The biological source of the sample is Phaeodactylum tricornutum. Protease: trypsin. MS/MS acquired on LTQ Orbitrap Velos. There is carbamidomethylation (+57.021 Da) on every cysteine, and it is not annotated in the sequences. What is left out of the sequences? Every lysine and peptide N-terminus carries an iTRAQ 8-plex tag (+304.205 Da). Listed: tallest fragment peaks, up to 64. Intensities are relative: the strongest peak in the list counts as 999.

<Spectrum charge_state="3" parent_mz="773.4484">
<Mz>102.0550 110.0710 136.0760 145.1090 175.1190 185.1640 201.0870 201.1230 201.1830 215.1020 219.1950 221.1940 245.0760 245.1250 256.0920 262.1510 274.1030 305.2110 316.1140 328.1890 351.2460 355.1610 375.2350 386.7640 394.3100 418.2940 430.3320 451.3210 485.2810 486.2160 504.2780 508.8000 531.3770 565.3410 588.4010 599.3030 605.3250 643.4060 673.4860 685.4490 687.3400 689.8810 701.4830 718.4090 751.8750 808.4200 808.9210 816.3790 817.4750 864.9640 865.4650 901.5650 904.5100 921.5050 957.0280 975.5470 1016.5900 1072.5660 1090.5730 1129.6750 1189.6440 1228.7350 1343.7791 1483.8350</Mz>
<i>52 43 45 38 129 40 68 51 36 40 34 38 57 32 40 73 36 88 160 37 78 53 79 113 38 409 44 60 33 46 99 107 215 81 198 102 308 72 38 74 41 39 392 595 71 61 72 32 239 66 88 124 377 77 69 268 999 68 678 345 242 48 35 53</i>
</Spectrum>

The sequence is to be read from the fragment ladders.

The precursor sits at m/z 773.4484 with charge 3+, so the neutral mass is 2317.323 Da.

y ladder as read from the C-terminus, with water plus a proton (19.018) as the base:
y1 175.1190: +156.1012 = R
y2 262.1510: +87.0320 = S
y3 375.2350: +113.0840 = L/I
y4 504.2780: +129.0430 = E
y5 605.3250: +101.0470 = T
y6 718.4090: +113.0840 = L/I
y7 817.4750: +99.0660 = V
y8 904.5100: +87.0350 = S
y9 975.5470: +71.0370 = A
y10 1090.5730: +115.0260 = D
y11 1189.6440: +99.0710 = V
What remains between the final y ion and the whole peptide (MH+)? 1128.69 = a stretch that the mass alone does not identify

The b-ion series, read from the N-terminus, with a start of 1.007 (one proton):
b1 418.2940: +417.2867 = L/I with the terminal +304.21
b2 531.3770: +113.0830 = L/I
b3 588.4010: +57.0240 = G
b4 701.4830: +113.0820 = L/I
b6 901.5650: +200.0820 = possibly A + E
b7 1016.5900: +115.0250 = D
b8 1129.6750: +113.0850 = L/I
b9 1228.7350: +99.0600 = V
b10 1343.7791: +115.0441 = D

From these steps alone: LLGL<200.0820>DLVDASVLTELSR. I and L are not distinguished.

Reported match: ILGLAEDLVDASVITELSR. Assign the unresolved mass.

200.0820 = AE (calculated 200.080)
Total: 2317.305 Da calculated, 2317.323 Da from the precursor.

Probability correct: 90%
Fragment assignments: y1 +R (175.1190) | y2 +S (262.1510) | y3 +L (375.2350) | y4 +E (504.2780) | y5 +T (605.3250) | y6 +I (718.4090) | y7 +V (817.4750) | y8 +S (904.5100) | y9 +A (975.5470) | y10 +D (1090.5730) | y11 +V (1189.6440) | b1 +I (418.2940) | b2 +L (531.3770) | b3 +G (588.4010) | b4 +L (701.4830) | b6 +AE (901.5650) | b7 +D (1016.5900) | b8 +L (1129.6750) | b9 +V (1228.7350) | b10 +D (1343.7791) | y2-NH3 (245.1250) | y10-H2O (1072.5660) | b12-H2O (1483.8350) | a4 (673.4860) | AE internal (201.0870) | LS internal (201.1230) | VD internal (215.1020) | ED internal (245.0760) | DAS-H2O internal (256.0920) | DAS internal (274.1030) | AED internal (316.1140) | DLV internal (328.1890) | imm(E) (102.0550) | cleaved tag (305.2110)